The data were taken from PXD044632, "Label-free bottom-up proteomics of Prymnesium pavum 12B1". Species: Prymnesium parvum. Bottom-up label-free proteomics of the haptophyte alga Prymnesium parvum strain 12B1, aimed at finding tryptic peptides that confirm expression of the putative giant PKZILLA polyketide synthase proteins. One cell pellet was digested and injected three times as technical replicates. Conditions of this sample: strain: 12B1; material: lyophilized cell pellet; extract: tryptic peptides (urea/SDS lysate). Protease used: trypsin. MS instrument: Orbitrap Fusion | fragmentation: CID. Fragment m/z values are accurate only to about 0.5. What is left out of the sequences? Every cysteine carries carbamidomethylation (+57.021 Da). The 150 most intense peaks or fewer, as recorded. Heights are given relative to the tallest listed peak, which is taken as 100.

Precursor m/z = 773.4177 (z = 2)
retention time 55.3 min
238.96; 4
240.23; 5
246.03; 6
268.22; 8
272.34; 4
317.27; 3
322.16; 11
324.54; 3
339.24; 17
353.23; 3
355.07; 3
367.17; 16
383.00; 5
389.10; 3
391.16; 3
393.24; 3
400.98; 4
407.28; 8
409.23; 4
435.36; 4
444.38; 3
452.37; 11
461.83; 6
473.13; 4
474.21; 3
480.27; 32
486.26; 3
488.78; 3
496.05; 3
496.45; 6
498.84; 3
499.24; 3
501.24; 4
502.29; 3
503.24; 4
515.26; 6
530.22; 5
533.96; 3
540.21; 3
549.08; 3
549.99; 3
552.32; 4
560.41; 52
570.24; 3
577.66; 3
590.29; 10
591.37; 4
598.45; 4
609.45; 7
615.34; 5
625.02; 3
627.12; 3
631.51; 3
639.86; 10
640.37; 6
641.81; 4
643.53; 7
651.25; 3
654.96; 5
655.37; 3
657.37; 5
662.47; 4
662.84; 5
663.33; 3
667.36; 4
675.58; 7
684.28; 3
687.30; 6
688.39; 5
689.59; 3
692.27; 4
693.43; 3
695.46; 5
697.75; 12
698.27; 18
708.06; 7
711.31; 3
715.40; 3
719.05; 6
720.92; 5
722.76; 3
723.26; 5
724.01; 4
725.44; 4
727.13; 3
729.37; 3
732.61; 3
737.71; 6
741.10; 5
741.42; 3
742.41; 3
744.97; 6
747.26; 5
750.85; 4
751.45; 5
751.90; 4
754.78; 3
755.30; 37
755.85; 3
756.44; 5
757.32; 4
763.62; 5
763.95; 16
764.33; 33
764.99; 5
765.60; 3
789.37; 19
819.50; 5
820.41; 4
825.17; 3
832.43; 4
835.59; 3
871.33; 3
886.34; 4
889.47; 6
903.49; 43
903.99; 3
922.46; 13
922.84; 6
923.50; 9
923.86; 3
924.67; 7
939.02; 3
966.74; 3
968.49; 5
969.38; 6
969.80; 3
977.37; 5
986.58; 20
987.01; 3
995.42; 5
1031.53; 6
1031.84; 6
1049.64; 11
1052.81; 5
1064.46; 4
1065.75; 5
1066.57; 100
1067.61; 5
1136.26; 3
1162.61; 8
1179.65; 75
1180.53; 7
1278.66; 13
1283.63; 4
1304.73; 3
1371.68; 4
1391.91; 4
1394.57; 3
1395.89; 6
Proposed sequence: GPLVIYNNDSGIKR 99%
Mods: none
Calculated mass: 1544.8311 Da
Precursor mass error: -6.6 ppm
Share of listed intensity explained: 45%
Bond coverage: 7 of 13
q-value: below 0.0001
From protein: Large ribosomal subunit protein uL4 C-terminal domain-containing protein (AB1Y20_014226, A0AB34IED7)
Protein positions: 203-216
Organism: Prymnesium parvum
Neutral mass: 1544.821 Da
Explained peaks: y_5 at 560.41, y_7 at 789.37, y_8 at 903.49, y_9 at 1066.57, y_10 at 1179.65, y_10++ at 590.29, y_11 at 1278.66, y_11++ at 639.86, b_3 at 268.22, b_4 at 367.17, b_5 at 480.27, b_9 at 986.58, b_13 at 1371.68, y_6-H2O at 657.37, y_10-NH3 at 1162.61, b_9-H2O at 968.49, a_3 at 240.23, a_4 at 339.24, a_5 or y_8++ at 452.37, precursor-H2O++ at 764.33, y_9 iso1 at 1067.61, y_10 iso1 at 1180.53